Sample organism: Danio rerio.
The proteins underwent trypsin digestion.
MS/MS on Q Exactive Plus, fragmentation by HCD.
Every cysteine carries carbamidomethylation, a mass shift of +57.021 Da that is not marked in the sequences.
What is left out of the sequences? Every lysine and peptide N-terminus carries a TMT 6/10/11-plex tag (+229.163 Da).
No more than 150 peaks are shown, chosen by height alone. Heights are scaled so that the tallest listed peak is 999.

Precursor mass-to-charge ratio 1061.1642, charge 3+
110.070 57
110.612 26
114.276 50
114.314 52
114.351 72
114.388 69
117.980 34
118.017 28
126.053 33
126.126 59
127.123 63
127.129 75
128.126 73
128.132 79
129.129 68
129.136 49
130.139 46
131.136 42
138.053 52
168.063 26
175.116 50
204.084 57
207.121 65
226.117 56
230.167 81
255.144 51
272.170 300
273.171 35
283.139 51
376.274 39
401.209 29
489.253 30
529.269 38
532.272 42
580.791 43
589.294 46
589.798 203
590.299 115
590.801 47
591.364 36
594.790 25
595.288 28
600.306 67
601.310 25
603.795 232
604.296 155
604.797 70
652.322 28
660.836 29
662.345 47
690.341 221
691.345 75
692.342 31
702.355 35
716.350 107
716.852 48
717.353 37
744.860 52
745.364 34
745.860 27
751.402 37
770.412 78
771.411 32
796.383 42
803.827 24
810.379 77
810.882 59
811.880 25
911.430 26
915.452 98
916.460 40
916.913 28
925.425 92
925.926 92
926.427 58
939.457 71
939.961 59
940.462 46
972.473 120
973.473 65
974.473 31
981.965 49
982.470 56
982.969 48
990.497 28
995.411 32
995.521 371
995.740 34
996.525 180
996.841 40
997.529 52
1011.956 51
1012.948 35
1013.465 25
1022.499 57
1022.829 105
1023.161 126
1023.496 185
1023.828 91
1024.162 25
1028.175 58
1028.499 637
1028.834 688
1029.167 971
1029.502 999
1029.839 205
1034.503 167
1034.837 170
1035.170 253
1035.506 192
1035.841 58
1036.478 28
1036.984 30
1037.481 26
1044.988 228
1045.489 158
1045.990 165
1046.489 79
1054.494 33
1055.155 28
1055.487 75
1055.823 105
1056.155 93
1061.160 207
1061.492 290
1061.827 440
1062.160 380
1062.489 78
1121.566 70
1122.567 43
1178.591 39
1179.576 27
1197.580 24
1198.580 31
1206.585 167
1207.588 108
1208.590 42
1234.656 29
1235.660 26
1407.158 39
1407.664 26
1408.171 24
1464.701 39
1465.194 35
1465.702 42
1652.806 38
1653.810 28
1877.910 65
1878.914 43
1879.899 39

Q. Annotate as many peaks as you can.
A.
m/z 175.116: y1 +R
m/z 272.170: y2 +P
m/z 401.209: y3 +E
m/z 529.269: y4 +Q
m/z 600.306: y5 +A
m/z 770.412: y7 +GL
m/z 995.521: y9 +PQ
m/z 532.272: b4
m/z 589.294: b5 +G
m/z 690.341: b6 +T
m/z 915.452: b8 +PQ
m/z 972.473: b9 +G
m/z 1206.585: b11 +PH
m/z 603.795: b11²⁺
m/z 652.322: b12²⁺ +P
m/z 716.350: b13²⁺ +Q
m/z 744.860: b14²⁺ +G
m/z 810.379: b15²⁺ +M
m/z 925.425: b17²⁺ +TE
m/z 981.965: b18²⁺ +L
m/z 255.144: y2-NH3
m/z 1121.566: y11-H3PO4
m/z 1234.656: y12-H3PO4
m/z 1652.806: y16-H3PO4
m/z 1877.910: y18-H3PO4
m/z 939.457: y18-H3PO4²⁺
m/z 1197.580: y23-H3PO4²⁺
m/z 594.790: b11-H2O²⁺
m/z 916.913: b17-NH3²⁺
m/z 1044.988: b20-H3PO4²⁺
m/z 662.345: a6
m/z 1178.591: a11
m/z 1028.499: precursor-H3PO4³⁺
m/z 1055.155: precursor-H2O³⁺
m/z 1055.487: precursor-NH3³⁺
m/z 1061.160: precursor³⁺
m/z 226.117: PQ internal
m/z 283.139: PQG internal
m/z 110.070: H immonium
m/z 230.167: intact tag
m/z 126.126: reporter ion
m/z 127.123: reporter ion
m/z 127.129: reporter ion
m/z 128.126: reporter ion
m/z 128.132: reporter ion
m/z 129.129: reporter ion
m/z 129.136: reporter ion
m/z 130.139: reporter ion
m/z 131.136: reporter ion
m/z 273.171: y2 13C
m/z 595.288: b11-H2O²⁺ 13C
m/z 601.310: y5 13C
m/z 604.296: b11²⁺ 13C
m/z 604.797: b11²⁺ 13C2
m/z 691.345: b6 13C
m/z 692.342: b6 13C2
m/z 716.852: b13²⁺ 13C
m/z 717.353: b13²⁺ 13C2
m/z 745.364: b14²⁺ 13C
m/z 745.860: b14²⁺ 13C2
m/z 771.411: y7 13C
m/z 810.882: b15²⁺ 13C
m/z 916.460: b8 13C
m/z 925.926: b17²⁺ 13C
m/z 926.427: b17²⁺ 13C2
m/z 939.961: y18-H3PO4²⁺ 13C
m/z 940.462: y18-H3PO4²⁺ 13C2
m/z 973.473: b9 13C
m/z 974.473: b9 13C2
m/z 982.470: b18²⁺ 13C
m/z 982.969: b18²⁺ 13C2
m/z 996.525: y9 13C
m/z 997.529: y9 13C2
m/z 1028.834: precursor-H3PO4³⁺ 13C
m/z 1029.167: precursor-H3PO4³⁺ 13C2
m/z 1029.502: precursor-H3PO4³⁺ 13C3
m/z 1045.489: b20-H3PO4²⁺ 13C
m/z 1045.990: b20-H3PO4²⁺ 13C2
m/z 1046.489: b20-H3PO4²⁺ 13C3
m/z 1055.823: precursor-NH3³⁺ 13C
m/z 1056.155: precursor-NH3³⁺ 13C2
m/z 1061.492: precursor³⁺ 13C
m/z 1061.827: precursor³⁺ 13C2
m/z 1062.160: precursor³⁺ 13C3
m/z 1122.567: y11-H3PO4 13C
m/z 1207.588: b11 13C
m/z 1208.590: b11 13C2
m/z 1235.660: y12-H3PO4 13C
m/z 1653.810: y16-H3PO4 13C
m/z 1878.914: y18-H3PO4 13C

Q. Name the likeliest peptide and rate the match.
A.
1. GGGMGTPQGPHPQGMTELGS[Phospho]PQGLAQEPR, very strong, 99%

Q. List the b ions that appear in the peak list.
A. b4, b5, b6, b8, b9, b11, b12, b13, b14, b15, b17 and b18.

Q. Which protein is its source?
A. Insulin-like growth factor 2 mRNA-binding protein 1 (igf2bp1, Q08CK7), residues 568 to 596.